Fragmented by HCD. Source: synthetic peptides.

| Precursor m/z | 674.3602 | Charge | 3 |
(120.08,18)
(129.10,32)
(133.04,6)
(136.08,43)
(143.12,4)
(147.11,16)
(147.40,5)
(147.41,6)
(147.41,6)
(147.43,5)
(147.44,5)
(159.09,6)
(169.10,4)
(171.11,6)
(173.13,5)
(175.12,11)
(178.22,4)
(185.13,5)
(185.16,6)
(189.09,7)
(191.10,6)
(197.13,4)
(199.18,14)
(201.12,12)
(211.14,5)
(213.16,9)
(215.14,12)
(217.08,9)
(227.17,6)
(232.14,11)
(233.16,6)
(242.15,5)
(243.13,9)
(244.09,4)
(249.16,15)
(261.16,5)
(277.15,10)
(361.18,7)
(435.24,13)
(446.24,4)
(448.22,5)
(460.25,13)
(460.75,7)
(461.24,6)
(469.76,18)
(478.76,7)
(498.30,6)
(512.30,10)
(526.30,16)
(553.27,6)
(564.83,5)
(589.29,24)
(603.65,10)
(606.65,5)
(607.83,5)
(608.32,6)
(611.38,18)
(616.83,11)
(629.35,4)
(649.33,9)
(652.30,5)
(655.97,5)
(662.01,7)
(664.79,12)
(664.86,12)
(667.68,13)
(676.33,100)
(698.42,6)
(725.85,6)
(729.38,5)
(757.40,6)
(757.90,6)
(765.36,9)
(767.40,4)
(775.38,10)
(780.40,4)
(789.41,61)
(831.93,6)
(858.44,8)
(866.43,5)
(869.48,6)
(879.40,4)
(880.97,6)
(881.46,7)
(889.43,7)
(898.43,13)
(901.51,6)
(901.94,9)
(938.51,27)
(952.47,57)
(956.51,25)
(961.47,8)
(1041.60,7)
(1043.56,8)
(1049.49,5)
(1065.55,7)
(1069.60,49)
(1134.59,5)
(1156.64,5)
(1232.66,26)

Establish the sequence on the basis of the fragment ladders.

The uncharged mass of the precursor at m/z 674.3602 (3+) is 2020.059 Da.

y-ion series, C-terminus onward, starting at 19.018 (water plus a proton):
y1 175.12: +156.10 = R
y2 232.14: +57.02 = G
y3 361.18: +129.04 = E
y4 460.25: +99.07 = V
y5 589.29: +129.04 = E
y6 676.33: +87.04 = S
y7 789.41: +113.08 = L/I
y8 952.47: +163.06 = Y
y9 1065.55: +113.08 = L/I
Step from the last y ion to MH+: 955.52 = an unread stretch

The b-ion series, read from the N-terminus, with a start of 1.007 (one proton):
b(n) 498.30: +497.29 = an unread stretch
b(n) 611.38: +113.08 = L/I
b(n) 698.42: +87.04 = S
b(n) 869.48: +171.06 = a gap, perhaps G + N
b(n) 956.51: +87.03 = S
b(n) 1069.60: +113.09 = L/I
b(n) 1232.66: +163.06 = Y

Putting the steps together: (497.29 Da)LS(171.06 Da)SLYLSEVEGR. This is not a full sequence. L stands for leucine or isoleucine, which have the same mass.

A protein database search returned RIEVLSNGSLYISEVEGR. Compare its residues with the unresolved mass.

RIEV weighs 497.296, for the gap of 497.29.
NG weighs 171.064, for the gap of 171.06.
The peptide's calculated mass is 2020.059 Da.

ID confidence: 0.99
Annotation: 136.08 imm. Y; 173.13 int LS-CO; 175.12 y1; 185.16 int VL-CO; 189.09 int SE-CO; 201.12 int LS; 213.16 int VL; 215.14 int IE-CO; 217.08 int SE; 232.14 y2; 243.13 int IE; 249.16 int LY-CO; 277.15 int LY; 361.18 y3; 435.24 b8++; 460.25 y4; 469.76 b9-H2O++; 478.76 b9++; 498.30 b4; 526.30 b10-H2O++; 589.29 y5; 607.83 b11-H2O++; 608.32 b11-NH3++; 611.38 b5; 616.83 b11++; 664.86 b12-NH3++; 676.33 y6; 698.42 b6; 789.41 y7; 869.48 b8; 938.51 b9-H2O; 952.47 y8; 956.51 b9; 1041.60 a10; 1065.55 y9; 1069.60 b10; 1232.66 b11